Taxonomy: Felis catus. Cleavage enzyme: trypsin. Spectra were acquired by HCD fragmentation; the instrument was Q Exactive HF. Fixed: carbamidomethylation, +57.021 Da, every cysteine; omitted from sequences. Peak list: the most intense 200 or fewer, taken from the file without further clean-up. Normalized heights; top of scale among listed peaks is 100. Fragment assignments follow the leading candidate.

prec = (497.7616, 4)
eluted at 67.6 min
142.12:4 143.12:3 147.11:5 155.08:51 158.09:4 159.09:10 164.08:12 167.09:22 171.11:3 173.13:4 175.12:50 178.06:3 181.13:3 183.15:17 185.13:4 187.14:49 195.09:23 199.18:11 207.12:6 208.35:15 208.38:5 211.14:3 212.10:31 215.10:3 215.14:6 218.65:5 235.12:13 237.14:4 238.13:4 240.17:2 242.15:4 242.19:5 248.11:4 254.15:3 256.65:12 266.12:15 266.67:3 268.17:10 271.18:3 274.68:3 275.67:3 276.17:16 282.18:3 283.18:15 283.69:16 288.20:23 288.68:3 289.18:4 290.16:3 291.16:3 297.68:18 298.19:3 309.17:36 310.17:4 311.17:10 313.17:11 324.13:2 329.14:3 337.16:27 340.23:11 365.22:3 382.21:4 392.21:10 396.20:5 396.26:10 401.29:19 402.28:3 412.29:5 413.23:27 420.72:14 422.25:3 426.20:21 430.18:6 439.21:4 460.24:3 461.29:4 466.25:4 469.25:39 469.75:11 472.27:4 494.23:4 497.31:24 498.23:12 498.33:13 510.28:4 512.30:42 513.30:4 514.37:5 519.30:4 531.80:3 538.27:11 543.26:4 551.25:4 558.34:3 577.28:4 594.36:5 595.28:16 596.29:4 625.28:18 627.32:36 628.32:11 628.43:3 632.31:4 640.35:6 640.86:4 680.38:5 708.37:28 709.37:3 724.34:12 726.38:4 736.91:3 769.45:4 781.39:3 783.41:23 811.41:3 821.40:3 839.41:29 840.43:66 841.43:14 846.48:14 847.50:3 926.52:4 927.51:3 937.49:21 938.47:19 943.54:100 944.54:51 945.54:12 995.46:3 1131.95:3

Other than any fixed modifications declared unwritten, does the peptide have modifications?
None to report.

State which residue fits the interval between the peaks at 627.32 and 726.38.
Observed difference: 99.06. Matching residue: valine (V). Residue mass: 99.07.

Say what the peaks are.
143.12: GL-CO internal
155.08: PG internal
158.09: y1-NH3
167.09: HG-CO internal
171.11: GL internal
175.12: y1
183.15: LP-CO internal
187.14: a2
195.09: HG internal
207.12: y3 2+
211.14: LP internal
212.10: PGG internal
215.10: VD internal
215.14: b2
237.14: VH internal
256.65: y4 2+
266.12: AHG internal
268.17: LPG internal
276.17: y2
311.17: PGGV internal
313.17: y9 3+
324.13: DAH internal
329.14: GGVD internal
392.21: y7 2+
396.20: y3-NH3
413.23: y3
420.72: y8 2+
426.20: PGGVD internal
439.21: HGLM internal
460.24: y9-H2O 2+
469.25: y9 2+
469.75: y9 2+ iso1
512.30: y4
513.30: y4 iso1
538.27: b5
577.28: b6-H2O
595.28: b6
596.29: b6 iso1
627.32: y5
628.32: y5 iso1
680.38: a7
708.37: b7
709.37: b7 iso1
726.38: y6
783.41: y7
811.41: a8
821.40: b8-H2O
839.41: b8
840.43: y8
937.49: y9
938.47: b9

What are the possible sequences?
TIDAHGLMVLPGGVDVHTR - high

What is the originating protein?
Dihydropyrimidinase like 4 (DPYSL4, A0ABI7X607), residues 144 to 162.

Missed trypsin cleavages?
No missed cleavages.

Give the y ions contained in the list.
y1, y2, y3, y4, y5, y6, y7, y8 and y9.